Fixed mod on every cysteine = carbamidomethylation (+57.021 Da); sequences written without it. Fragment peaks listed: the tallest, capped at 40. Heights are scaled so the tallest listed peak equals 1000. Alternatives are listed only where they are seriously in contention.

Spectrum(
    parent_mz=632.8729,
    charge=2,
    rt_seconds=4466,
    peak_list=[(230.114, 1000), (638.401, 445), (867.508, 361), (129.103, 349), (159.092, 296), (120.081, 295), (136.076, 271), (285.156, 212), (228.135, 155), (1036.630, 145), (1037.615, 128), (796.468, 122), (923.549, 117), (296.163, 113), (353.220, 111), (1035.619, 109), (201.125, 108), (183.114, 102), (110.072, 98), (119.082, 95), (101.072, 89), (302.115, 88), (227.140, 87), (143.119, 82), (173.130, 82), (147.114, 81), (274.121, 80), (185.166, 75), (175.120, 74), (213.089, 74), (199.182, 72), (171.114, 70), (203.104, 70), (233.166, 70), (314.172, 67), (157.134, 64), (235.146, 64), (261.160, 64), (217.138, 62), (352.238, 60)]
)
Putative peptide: LNGIALRVPTPN
Match confidence: 90%
Mods: none | Elemental formula: C56H97N17O16 | Explained intensity: 35% | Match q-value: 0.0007 | Measured neutral mass: 1263.731 Da | Cleavage: one end was not made by the enzyme | Stretches of unproven order: L1-N2, L6-T10, P11-N12
Peaks accounted for:
- 213.089: y2-NH3
- 228.135: b2
- 230.114: y2
- 285.156: b3
- 296.163: internal PTP
- 796.468: y7
- 867.508: y8
- 1037.615: y10

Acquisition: Sample: Marchantia polymorpha. Enzyme used for proteolysis: trypsin. Acquired on Q Exactive with HCD.